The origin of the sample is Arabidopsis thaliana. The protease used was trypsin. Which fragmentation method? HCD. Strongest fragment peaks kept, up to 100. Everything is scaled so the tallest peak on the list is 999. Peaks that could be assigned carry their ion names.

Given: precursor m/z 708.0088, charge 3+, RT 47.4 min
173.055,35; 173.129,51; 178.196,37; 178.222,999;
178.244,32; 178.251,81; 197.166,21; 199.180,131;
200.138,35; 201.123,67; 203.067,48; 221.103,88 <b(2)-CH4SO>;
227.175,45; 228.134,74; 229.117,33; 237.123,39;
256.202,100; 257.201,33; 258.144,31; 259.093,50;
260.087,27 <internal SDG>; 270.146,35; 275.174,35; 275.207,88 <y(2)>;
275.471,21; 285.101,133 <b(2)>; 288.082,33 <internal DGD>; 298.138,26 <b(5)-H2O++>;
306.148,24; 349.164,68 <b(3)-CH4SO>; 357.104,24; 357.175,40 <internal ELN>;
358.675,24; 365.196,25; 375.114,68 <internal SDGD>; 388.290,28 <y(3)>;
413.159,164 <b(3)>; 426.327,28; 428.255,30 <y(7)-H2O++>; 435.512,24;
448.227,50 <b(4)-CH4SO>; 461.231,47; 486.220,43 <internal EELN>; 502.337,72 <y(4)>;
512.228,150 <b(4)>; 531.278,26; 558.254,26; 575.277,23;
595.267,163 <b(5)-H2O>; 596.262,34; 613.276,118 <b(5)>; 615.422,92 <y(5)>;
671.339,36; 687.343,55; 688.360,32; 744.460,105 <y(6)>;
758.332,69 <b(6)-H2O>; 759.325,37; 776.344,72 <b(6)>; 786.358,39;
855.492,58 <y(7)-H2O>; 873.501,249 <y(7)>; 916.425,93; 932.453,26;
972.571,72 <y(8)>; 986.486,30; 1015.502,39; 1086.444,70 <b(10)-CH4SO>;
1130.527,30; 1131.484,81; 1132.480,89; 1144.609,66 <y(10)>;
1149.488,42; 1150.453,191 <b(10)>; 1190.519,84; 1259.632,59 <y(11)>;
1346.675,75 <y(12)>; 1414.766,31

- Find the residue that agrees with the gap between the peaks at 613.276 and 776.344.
  The observed gap, 163.068, agrees with the residue mass of tyrosine (Y), 163.063.

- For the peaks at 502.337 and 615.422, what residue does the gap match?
  The difference is 113.085, which corresponds to leucine or isoleucine (L/I), residue mass 113.084.

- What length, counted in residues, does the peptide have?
  18 residues in total.

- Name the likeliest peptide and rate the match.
  - M[+15.9949]HQVTYSDGDVEELNLKK - confident, 99%

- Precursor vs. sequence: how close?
  Calculation gives m/z 708.0089, hence an error of -0.1 ppm.